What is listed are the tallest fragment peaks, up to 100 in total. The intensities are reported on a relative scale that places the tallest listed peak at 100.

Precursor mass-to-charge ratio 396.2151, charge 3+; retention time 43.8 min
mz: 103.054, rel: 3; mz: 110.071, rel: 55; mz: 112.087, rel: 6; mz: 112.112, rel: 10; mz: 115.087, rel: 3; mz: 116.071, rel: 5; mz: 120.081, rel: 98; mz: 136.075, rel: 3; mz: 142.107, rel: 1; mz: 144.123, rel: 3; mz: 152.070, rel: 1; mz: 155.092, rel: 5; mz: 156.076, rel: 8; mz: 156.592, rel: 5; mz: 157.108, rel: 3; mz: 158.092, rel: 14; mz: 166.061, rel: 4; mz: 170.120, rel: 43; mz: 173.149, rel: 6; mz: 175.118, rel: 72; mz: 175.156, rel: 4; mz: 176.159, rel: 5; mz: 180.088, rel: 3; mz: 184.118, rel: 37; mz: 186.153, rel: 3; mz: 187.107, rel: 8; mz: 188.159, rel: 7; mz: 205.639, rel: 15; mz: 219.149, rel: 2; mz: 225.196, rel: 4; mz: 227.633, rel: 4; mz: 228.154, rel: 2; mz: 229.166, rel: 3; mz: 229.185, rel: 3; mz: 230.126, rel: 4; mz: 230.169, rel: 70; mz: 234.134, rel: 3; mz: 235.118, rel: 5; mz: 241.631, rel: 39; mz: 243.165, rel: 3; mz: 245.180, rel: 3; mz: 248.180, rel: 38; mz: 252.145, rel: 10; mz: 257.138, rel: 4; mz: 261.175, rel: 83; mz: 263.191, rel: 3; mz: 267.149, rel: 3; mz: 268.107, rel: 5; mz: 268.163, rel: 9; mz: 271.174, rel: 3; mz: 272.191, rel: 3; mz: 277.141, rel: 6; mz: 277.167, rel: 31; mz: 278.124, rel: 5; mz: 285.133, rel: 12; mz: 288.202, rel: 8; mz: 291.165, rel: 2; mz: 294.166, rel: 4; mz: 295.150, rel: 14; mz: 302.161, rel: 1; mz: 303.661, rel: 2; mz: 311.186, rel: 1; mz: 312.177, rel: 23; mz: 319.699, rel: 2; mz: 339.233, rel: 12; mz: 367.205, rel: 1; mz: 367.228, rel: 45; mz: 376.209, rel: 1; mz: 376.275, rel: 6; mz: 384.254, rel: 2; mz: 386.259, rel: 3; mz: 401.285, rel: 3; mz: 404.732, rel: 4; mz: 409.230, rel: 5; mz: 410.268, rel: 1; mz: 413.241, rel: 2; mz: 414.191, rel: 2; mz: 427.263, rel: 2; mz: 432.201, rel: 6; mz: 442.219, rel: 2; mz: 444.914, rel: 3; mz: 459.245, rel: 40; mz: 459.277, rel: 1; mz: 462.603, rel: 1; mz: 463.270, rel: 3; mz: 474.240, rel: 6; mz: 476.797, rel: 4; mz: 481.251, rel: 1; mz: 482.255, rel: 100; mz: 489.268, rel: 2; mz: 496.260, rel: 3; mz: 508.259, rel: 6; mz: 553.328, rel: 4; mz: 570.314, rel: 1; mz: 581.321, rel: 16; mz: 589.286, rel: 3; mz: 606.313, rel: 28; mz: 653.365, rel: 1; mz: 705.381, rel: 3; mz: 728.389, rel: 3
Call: (+229.16)-HDVFFHR, 99%
Modified residues: a TMT 6/10/11-plex tag on the N-terminus | Elemental formula: C53[13C]4H80N15[15N]O12 | Theoretical neutral mass: 1185.6246 Da | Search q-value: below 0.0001 | From protein: Interferon-induced very large GTPase 1 (Gvin1, Q80SU7) | Residues: 1084-1090 | Measured neutral mass: 1185.623 Da
Peak identities:
482.255	b2
120.081	imm(F)
175.118	y1
230.169	whole tag
110.071	imm(H)
367.228	b1
459.245	y3
241.631	b2++
184.118	b1++
606.313	y4
312.177	y2
581.321	b3
295.150	y2-NH3
158.092	y1-NH3
339.233	a1
285.133	int(FH)
432.201	int(FFH)
112.087	imm(R-NH3)
156.592	y2++
553.328	a3
257.138	int(FH-CO)
230.126	y3++
294.166	y2-H2O
157.108	y1-H2O
728.389	b4
589.286	y4-NH3
705.381	y5
303.661	y4++
291.165	b3++
442.219	y3-NH3

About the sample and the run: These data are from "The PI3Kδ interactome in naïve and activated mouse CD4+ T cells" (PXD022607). Species sampled: Mus musculus. Conditions of this sample: material: CD4+ T cell blasts; extract: streptavidin affinity purification; mixed: p110δ-AviTag vs control pull-down, unstimulated vs TCR-stimulated. The proteins underwent trypsin digestion. Setup: Q Exactive Plus, HCD.